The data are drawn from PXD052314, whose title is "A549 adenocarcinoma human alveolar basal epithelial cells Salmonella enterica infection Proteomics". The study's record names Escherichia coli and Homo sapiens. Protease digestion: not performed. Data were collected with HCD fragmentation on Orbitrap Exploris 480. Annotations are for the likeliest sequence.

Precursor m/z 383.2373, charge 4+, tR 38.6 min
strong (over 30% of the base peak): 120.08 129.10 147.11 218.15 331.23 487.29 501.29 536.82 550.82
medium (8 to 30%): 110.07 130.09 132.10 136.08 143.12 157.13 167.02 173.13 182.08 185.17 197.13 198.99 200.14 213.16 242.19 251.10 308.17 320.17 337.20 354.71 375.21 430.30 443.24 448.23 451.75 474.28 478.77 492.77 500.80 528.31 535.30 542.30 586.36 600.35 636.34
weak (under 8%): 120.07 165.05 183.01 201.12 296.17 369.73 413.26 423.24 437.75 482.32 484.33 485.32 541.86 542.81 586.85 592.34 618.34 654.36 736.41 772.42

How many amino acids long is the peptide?
13 amino acid residues.

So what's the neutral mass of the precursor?
With 1.00728 as the proton mass, (m/z − 1.00728) × 4 = 1528.920 Da.

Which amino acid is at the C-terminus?
K = lysine.

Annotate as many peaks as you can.
147.11 is y1 +K, 218.15 is y2 +A, 331.23 is y3 +L, 430.30 is y4 +V, 485.32 is y9++, 541.86 is y10++ +L, 320.17 is b2 +RY, 448.23 is b3 +Q, 423.24 is b6++ +LQR, 451.75 is b7++ +G, 501.29 is b8++ +V, 550.82 is b9++ +V, 600.35 is b10++ +V, 129.10 is y1-H2O, 130.09 is y1-NH3, 200.14 is y2-H2O, 201.12 is y2-NH3, 443.24 is b7-NH3++, 492.77 is b8-NH3++, 185.17 is internal-VL-CO, 213.16 is internal-VL, 136.08 is immonium Y

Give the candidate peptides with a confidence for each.
RYQLQRGVVVLAK, 99%

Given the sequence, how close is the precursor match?
The m/z should be 383.2373 in theory, so the error is -0.1 ppm.

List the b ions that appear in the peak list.
b2, b3, b6, b7, b8, b9 and b10.

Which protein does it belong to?
Aldo-keto reductase family 1 member C1 (AKR1C1, Q04828, Homo sapiens), residues 258 to 270; it is shared, with other genes numbering 4.

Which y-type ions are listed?
y1, y2, y3, y4, y9 and y10.